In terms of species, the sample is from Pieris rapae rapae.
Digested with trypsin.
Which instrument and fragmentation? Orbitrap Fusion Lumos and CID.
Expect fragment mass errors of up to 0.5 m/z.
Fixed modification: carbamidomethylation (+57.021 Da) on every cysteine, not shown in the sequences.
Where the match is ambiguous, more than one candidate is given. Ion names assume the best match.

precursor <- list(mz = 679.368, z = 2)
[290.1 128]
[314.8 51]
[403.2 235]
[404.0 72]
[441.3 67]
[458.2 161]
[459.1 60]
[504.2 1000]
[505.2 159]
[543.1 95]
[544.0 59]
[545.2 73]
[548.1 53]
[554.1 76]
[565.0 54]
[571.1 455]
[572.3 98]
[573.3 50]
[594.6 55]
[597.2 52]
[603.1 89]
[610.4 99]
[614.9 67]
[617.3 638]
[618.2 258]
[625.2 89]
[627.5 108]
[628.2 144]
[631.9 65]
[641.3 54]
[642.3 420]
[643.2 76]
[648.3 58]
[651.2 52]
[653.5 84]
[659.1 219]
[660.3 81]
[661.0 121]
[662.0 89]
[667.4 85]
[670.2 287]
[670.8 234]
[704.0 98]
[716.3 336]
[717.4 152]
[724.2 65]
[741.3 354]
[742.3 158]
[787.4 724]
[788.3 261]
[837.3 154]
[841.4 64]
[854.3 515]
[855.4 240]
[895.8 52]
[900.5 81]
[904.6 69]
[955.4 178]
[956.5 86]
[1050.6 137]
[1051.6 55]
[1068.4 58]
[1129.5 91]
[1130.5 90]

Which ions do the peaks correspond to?
290.1 is y2; 403.2 is y3; 504.2 is y4; 617.3 is y5; 716.3 is y6; 787.4 is y7; 900.5 is y8; 1129.5 is y10; 458.2 is b4; 571.1 is b5; 642.3 is b6; 741.3 is b7; 854.3 is b8; 955.4 is b9; 1068.4 is b10; 554.1 is b5-NH3; 625.2 is b6-NH3; 724.2 is b7-NH3; 837.3 is b8-NH3; 1050.6 is b10-H2O; 543.1 is a5; 670.2 is parent-H2O++; 404.0 is y3 isotope; 459.1 is b4 isotope; 505.2 is y4 isotope; 618.2 is y5 isotope; 643.2 is b6 isotope; 717.4 is y6 isotope; 742.3 is b7 isotope; 788.3 is y7 isotope; 855.4 is b8 isotope; 956.5 is b9 isotope

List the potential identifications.
DINDIAVLTLDR
Probability correct: 0.99
Alternatives: -